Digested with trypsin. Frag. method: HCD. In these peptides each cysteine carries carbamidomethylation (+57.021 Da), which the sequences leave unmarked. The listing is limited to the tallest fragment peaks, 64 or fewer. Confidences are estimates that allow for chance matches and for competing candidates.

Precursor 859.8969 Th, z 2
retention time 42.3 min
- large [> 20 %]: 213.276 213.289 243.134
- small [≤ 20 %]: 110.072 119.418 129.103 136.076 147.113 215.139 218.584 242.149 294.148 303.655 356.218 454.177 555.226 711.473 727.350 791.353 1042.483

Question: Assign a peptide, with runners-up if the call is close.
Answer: IELQEWEHVTCM[Oxidation]K
Confidence: 99%

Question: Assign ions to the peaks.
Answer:
* 110.072 = imm. H
* 129.103 = y1-H2O
* 147.113 = y1
* 215.139 = a2
* 243.134 = b2
* 294.148 = y2
* 356.218 = b3
* 454.177 = y3
* 555.226 = y4
* 727.350 = y6-CH4SO
* 791.353 = y6
* 1042.483 = y8-CH4SO

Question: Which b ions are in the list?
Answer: b2 and b3.

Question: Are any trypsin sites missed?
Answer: No, none.